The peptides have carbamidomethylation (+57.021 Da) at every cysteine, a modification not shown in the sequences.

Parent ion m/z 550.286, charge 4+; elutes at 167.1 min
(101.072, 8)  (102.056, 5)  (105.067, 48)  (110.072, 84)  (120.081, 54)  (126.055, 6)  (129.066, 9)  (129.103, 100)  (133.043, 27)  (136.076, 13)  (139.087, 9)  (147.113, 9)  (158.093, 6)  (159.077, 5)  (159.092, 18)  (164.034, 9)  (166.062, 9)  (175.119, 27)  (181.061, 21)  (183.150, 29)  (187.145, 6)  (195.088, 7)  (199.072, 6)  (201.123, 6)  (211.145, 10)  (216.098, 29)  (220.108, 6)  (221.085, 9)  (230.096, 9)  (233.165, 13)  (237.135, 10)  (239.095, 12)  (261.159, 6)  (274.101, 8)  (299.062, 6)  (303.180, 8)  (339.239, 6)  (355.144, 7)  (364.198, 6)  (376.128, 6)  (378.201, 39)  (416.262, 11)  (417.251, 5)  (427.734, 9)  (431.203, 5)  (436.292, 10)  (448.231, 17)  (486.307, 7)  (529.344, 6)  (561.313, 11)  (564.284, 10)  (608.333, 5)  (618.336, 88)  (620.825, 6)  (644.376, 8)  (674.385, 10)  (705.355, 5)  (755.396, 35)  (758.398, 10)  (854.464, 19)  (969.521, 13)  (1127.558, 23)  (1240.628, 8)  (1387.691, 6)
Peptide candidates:
#1 SQCPPIKFISADVHGIWSR | 0.99
PTMs: only the fixed ones; Formula: C99H152N28O27S; Matched intensity: 65%; Bond coverage: 12 of 18; Source protein: Ubiquitin-like modifier-activating enzyme 6 (UBA6, A0AVT1); Residues: 176-194; Organism: Homo sapiens; Residues the ladder does not order: S1-Q2, P4-I6, S10-D12, W17-S18
What each peak is:
(101.072, 8)[Q immonium]  (102.056, 5)[unassigned]  (105.067, 48)[unassigned]  (110.072, 84)[H immonium]  (120.081, 54)[F immonium]  (126.055, 6)[unassigned]  (129.066, 9)[unassigned]  (129.103, 100)[unassigned]  (133.043, 27)[C(cam) immonium]  (136.076, 13)[unassigned]  (139.087, 9)[unassigned]  (147.113, 9)[unassigned]  (158.093, 6)[y1-NH3]  (159.077, 5)[internal SA]  (159.092, 18)[W immonium]  (164.034, 9)[unassigned]  (166.062, 9)[unassigned]  (175.119, 27)[y1]  (181.061, 21)[unassigned]  (183.150, 29)[internal PI-CO]  (187.145, 6)[unassigned]  (195.088, 7)[internal HG]  (199.072, 6)[b2-NH3]  (201.123, 6)[internal IS]  (211.145, 10)[internal PI]  (216.098, 29)[b2]  (220.108, 6)[unassigned]  (221.085, 9)[unassigned]  (230.096, 9)[unassigned]  (233.165, 13)[internal FI-CO]  (237.135, 10)[internal VH]  (239.095, 12)[unassigned]  (261.159, 6)[internal FI]  (274.101, 8)[internal SAD]  (299.062, 6)[unassigned]  (303.180, 8)[unassigned]  (339.239, 6)[internal PIK]  (355.144, 7)[internal CPP]  (364.198, 6)[unassigned]  (376.128, 6)[b3]  (378.201, 39)[y6++]  (416.262, 11)[unassigned]  (417.251, 5)[unassigned]  (427.734, 9)[y7++]  (431.203, 5)[y3-NH3]  (436.292, 10)[internal PPIK]  (448.231, 17)[y3]  (486.307, 7)[internal PIKF]  (529.344, 6)[unassigned]  (561.313, 11)[y4]  (564.284, 10)[y10++]  (608.333, 5)[y16+++]  (618.336, 88)[y5]  (620.825, 6)[y11++]  (644.376, 8)[unassigned]  (674.385, 10)[unassigned]  (705.355, 5)[unassigned]  (755.396, 35)[y6]  (758.398, 10)[y13++]  (854.464, 19)[y7]  (969.521, 13)[unassigned]  (1127.558, 23)[y10]  (1240.628, 8)[y11]  (1387.691, 6)[y12]

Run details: Sample species: Homo sapiens. Recorded for this sample: material: peripheral blood mononuclear cells; treatment: inflammatory stimulation; extract: cytoplasmic protein fraction; method: Q Exactive, shotgun LC-MS/MS. Protein cleavage by trypsin. Frag. method: HCD.